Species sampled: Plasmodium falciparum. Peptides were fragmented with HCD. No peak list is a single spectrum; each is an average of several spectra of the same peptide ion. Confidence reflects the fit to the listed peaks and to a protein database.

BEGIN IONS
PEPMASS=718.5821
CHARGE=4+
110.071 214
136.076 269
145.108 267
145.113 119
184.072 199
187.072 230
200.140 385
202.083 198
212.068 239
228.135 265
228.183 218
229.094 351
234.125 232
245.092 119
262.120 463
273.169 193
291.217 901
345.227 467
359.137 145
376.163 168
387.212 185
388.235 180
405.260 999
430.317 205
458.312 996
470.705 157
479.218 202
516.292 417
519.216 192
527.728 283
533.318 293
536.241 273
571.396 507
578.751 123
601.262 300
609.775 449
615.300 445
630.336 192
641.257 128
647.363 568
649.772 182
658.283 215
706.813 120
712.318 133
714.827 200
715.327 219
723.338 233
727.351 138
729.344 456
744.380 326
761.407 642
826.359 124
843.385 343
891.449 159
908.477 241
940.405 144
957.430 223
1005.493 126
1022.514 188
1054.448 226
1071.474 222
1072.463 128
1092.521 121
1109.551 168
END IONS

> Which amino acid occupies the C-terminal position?
Lysine (K).

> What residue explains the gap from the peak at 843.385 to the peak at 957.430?
With a residue mass of 114.043, asparagine (N) matches the gap of 114.045.

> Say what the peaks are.
y2 at 405.26, y1 at 291.22, y5 at 761.41, y4 at 647.36, int NF at 262.12, b5 at 729.34, b4 at 615.30, y3-17 at 516.29, int NI-28 at 200.14, int NN at 229.09, b6 at 843.39, y5-17 at 744.38, y3 at 533.32, whole tag at 145.11, int NI at 228.14, y6 at 908.48, int NF-28 at 234.13, int GE at 187.07, b8-17 at 1054.45, b7 at 957.43, b8 at 1071.47, int SN-18 at 184.07, int SN at 202.08, b1 at 273.17, y4-17 at 630.34, y7 at 1022.51, b2 at 387.21, y2-17 at 388.24, int NNF at 376.16, y8 at 1109.55, y6-17 at 891.45, b7-17 at 940.41, b5-17 at 712.32, b8 13C at 1072.46, y7-17 at 1005.49, b6-17 at 826.36, y8-17 at 1092.52

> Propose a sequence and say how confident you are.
{"[+144.1021]-QNNNNNNNFNIGEMSNFNNQNK[+144.1021]": 0.99}

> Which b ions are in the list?
b1, b2, b4, b5, b6, b7 and b8.

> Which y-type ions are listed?
y1, y2, y3, y4, y5, y6, y7 and y8.

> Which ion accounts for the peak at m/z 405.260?
That peak, m/z 405.260, is y2: the last 2 residues (NK), charge 1+.